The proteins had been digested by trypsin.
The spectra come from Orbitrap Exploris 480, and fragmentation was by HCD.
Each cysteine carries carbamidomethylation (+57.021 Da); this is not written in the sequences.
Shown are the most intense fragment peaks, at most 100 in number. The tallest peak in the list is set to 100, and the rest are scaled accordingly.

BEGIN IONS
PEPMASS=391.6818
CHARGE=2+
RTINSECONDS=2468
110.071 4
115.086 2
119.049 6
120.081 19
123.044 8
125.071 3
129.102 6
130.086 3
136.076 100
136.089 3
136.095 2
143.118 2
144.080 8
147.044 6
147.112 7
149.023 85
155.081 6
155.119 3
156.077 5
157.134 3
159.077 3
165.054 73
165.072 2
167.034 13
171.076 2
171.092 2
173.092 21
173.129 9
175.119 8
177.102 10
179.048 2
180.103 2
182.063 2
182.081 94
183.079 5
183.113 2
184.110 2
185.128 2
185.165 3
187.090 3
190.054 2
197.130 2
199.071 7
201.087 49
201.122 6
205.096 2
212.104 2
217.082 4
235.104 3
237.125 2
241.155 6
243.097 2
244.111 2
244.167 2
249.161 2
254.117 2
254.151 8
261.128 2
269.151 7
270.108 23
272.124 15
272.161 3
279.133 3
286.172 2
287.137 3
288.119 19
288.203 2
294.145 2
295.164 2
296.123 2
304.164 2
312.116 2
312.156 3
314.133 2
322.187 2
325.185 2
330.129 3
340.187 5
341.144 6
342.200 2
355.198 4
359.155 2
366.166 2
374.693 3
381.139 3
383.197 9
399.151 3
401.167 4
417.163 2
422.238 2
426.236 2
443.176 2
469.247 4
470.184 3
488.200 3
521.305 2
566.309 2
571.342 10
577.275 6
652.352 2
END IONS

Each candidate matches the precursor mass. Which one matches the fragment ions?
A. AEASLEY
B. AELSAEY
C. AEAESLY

C
b and y ions matched: 4 for A, 2 for B and 6 for C.

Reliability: good, 90%
Ions assigned: 136.076 -> immonium Y; 173.092 -> a2; 182.081 -> y1; 183.079 -> b2-H2O; 201.087 -> b2; 254.117 -> b3-H2O; 270.108 -> internal AES-H2O; 272.124 -> b3; 288.119 -> internal AES; 295.164 -> y2; 312.116 -> internal EAE-H2O; 330.129 -> internal EAE; 401.167 -> b4; 417.163 -> internal EAES; 470.184 -> b5-H2O; 488.200 -> b5